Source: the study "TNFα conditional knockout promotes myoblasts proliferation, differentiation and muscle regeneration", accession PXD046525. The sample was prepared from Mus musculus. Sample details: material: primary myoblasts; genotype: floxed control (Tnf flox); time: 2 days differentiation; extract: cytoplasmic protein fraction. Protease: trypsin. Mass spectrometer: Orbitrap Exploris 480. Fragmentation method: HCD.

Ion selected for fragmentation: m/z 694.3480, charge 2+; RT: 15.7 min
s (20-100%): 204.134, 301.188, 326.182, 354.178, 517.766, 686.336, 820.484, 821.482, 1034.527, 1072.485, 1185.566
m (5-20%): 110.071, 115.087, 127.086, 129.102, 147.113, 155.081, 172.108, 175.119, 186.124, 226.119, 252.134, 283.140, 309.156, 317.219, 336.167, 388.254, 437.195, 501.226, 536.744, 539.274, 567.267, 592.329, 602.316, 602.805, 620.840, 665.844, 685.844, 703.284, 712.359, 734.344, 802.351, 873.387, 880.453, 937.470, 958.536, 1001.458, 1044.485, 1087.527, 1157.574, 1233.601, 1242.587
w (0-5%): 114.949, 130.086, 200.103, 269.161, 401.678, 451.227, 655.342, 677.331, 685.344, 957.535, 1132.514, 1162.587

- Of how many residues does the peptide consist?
  17 residues in total.

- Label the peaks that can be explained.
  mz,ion
147.113,y1
204.134,y2
301.188,y3
655.342,y7
712.359,y8
880.453,y10
937.470,y11
1034.527,y12
517.766,y12 2+
1162.587,y14
665.844,y16 2+
155.081,b2
226.119,b3
283.140,b4
354.178,b5
451.227,b6
1087.527,b14
129.102,y1-H2O
130.086,y1-NH3
186.124,y2-H2O
336.167,b5-H2O
127.086,a2
326.182,a5
685.344,p-H2O 2+
685.844,p-NH3 2+
200.103,int AGA
252.134,int PGP

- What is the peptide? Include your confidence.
  GPAGAPGPAGPAGEPGK, probability 90%

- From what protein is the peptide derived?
  Collagen alpha-2(V) chain (Col5a2, Q3U962), residues 919 to 935.

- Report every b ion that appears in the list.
  b2, b3, b4, b5, b6 and b14.

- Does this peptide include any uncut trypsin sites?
  The peptide contains none.